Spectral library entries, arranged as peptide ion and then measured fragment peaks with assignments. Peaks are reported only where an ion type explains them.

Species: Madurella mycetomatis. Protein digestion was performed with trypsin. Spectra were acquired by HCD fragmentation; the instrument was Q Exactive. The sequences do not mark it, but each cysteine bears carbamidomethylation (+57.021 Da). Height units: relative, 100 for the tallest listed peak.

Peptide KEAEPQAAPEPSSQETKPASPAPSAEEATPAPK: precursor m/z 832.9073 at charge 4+
141.102:11.7 = int. AP-CO
147.113:11.2 = y1
157.097:17.6 = int. PS-CO
167.082:13.4 = int. PS-H2O
169.097:18.7 = int. AP
185.092:23.8 = int. PS
199.108:16.7 = int. TP
201.087:8.7 = int. EA
226.119:29.1 = int. PQ
226.154:20.8 = y2-H2O
227.102:31.2 = int. EP
238.118:18.3 = int. PAS-H2O
244.165:100.0 = y2
256.129:29.6 = int. PAS
297.156:21.9 = int. PQA
315.200:8.5 = y3
330.130:9.0 = int. EAE
342.172:12.6 = b6++
368.193:21.4 = int. PQAA
377.691:8.6 = b7++
385.172:18.3 = int. PSAE
400.180:10.6 = int. PSSQ
412.256:74.5 = y4
424.219:15.3 = int. PASPA
458.225:28.6 = b4
513.304:21.7 = y5
549.278:39.6 = y11++
584.341:20.5 = y6
585.252:9.4 = int. PSAEEA
594.289:8.6 = int. PQAAPE
683.335:26.3 = b6
713.386:24.3 = y7
754.373:40.3 = b7
797.414:9.8 = a8
808.383:9.5 = b8-NH3
824.419:9.9 = y8-H2O
825.410:96.2 = b8
842.424:29.7 = y8
913.461:30.7 = y9
995.490:10.6 = y20-NH3++
1000.494:44.4 = y10
1051.505:38.5 = b10
1097.546:57.5 = y11
1265.633:12.9 = y13
1520.749:13.6 = y16
1521.755:15.5 = y16 M+1
Probability correct: 0.99

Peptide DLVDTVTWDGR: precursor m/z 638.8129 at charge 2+
158.092:5.8 = y1-NH3
159.091:10.1 = Imm-W
175.119:14.1 = y1
201.123:100.0 = a2
229.118:40.3 = b2
232.140:29.0 = y2
328.189:6.8 = b3
347.169:5.7 = y3
533.246:8.2 = y4
634.291:26.3 = y5
733.359:13.5 = y6
834.412:19.6 = y7
931.433:7.5 = y8-H2O
949.443:29.4 = y8
1048.502:13.5 = y9
Probability correct: 0.99

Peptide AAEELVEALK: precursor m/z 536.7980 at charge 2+
143.082:98.3 = b2
147.113:73.6 = y1
260.196:55.1 = y2
272.125:18.7 = b3
300.154:75.0 = int. VEA
314.171:24.3 = int. EAL
324.193:18.0 = int. ELV-H2O
330.130:33.8 = int. AEE
331.234:81.0 = y3
342.202:37.6 = int. ELV
354.166:41.4 = int. EEL-H2O
372.175:32.4 = int. EEL
413.240:39.8 = int. LVEA
442.265:34.4 = y4-H2O
443.211:22.2 = int. AEEL
460.276:100.0 = y4
559.342:93.6 = y5
672.426:72.6 = y6
783.456:21.4 = y7-H2O
801.473:67.8 = y7
912.511:20.8 = y8-H2O
930.510:50.0 = y8
Probability correct: 0.99

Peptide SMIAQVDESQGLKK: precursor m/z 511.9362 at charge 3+
147.113:15.9 = y1
157.134:18.3 = int. IA-CO
185.128:12.9 = int. IA
191.085:100.0 = a2
199.072:4.1 = int. ES-H2O
200.103:54.6 = int. AQ
216.098:7.0 = int. SQ
217.081:5.6 = int. ES
219.080:44.5 = b2
242.186:7.4 = int. LK
245.076:13.6 = int. DE
257.197:5.9 = y2-H2O
273.119:10.6 = int. SQG
275.207:24.5 = y2
299.172:9.1 = int. AQV
313.187:17.4 = int. IAQ
332.110:4.1 = int. DES
332.163:9.8 = b3
386.206:3.9 = int. SQGL
388.290:4.9 = y3
445.313:23.8 = y4
502.274:4.7 = y9++
556.345:11.2 = y5-NH3
557.296:6.9 = y10-H2O++
557.793:18.0 = y10-NH3++
573.372:5.4 = y5
660.405:30.9 = y6
771.435:11.3 = y7-H2O
789.448:27.1 = y7
886.464:7.3 = y8-H2O
904.474:71.9 = y8
986.521:5.4 = y9-NH3
1003.540:56.2 = y9
1114.571:11.2 = y10-NH3
1131.601:6.9 = y10
1202.635:11.8 = y11
Probability correct: 0.99

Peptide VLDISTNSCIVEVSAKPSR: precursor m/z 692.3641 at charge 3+
171.076:7.0 = int. ST-H2O
175.119:18.3 = y1
183.113:9.2 = int. IS-H2O
185.165:75.5 = a2
189.087:6.2 = int. ST
201.123:55.9 = int. IS
202.082:6.7 = int. NS
213.160:49.8 = b2
216.098:6.4 = int. TN
229.118:30.7 = int. LD
248.070:9.2 = int. SC
285.119:7.2 = int. STN-H2O
298.141:9.6 = int. DIS-H2O
303.130:11.7 = int. STN
316.151:6.9 = int. DIS
328.186:65.1 = b3
341.189:5.0 = y3-H2O
342.178:7.7 = y3-NH3
359.203:60.4 = y3
361.154:5.3 = int. SCI
362.113:8.4 = int. NSC
386.239:8.2 = int. VSAK
390.164:6.0 = int. STNS
487.299:20.5 = y4
558.334:20.7 = y5
628.346:5.8 = y6-NH3
645.368:60.4 = y6
744.438:53.3 = y7
855.467:7.7 = y8-H2O
873.480:81.0 = y8
955.521:6.4 = y9-NH3
972.548:100.0 = y9
1085.632:40.4 = y10
1245.667:27.6 = y11
1332.691:22.7 = y12
1446.732:11.4 = y13
Probability correct: 0.99